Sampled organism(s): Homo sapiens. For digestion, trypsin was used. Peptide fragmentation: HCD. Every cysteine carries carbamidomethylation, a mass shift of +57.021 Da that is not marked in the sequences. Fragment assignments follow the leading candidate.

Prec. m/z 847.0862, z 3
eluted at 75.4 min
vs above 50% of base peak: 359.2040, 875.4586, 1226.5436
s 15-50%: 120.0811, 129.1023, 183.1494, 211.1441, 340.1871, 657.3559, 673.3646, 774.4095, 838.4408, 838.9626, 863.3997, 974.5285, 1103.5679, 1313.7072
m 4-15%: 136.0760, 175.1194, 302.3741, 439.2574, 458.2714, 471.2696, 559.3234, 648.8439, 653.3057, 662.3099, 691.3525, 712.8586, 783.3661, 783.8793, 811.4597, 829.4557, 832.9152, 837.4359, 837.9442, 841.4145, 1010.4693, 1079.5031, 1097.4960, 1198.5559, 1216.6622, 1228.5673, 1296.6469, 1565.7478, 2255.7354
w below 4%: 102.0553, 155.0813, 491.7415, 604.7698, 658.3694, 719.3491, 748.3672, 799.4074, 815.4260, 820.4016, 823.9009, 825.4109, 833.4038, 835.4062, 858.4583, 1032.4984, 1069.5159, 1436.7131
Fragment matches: imm E 102.0553 | imm F 120.0811 | imm Y 136.0760 | y1 175.1194 | int PL-CO 183.1494 | int PL 211.1441 | int EPL 340.1871 | y3 359.2040 | int PLEV 439.2574 | y4 458.2714 | b5 471.2696 | y5 559.3234 | b12-H2O^2+ 604.7698 | y12-NH3^2+ 648.8439 | y12^2+ 657.3559 | b13^2+ 662.3099 | y6 673.3646 | b7 691.3525 | b8 748.3672 | y7 774.4095 | b15^2+ 783.3661 | b16-H2O^2+ 823.9009 | a9 835.4062 | prec-NH3^3+ 841.4145 | b9 863.3997 | y8 875.4586 | y9 974.5285 | b10 1010.4693 | b20-H2O^2+ 1032.4984 | b11-H2O 1079.5031 | b11 1097.4960 | y10 1103.5679 | a12 1198.5559 | y11 1216.6622 | b12 1226.5436 | y12 1313.7072
Best hit: ARTAAGYGDFSEPLEVTTNTVPSR
Confidence: 99%
Lower-ranked matches: nothing close
Modifications: none; Molecular formula: C109H171N31O39; Error: +0.7 ppm; Share of listed intensity explained: 77%; Organism: Homo sapiens; Observed mass: 2538.237 Da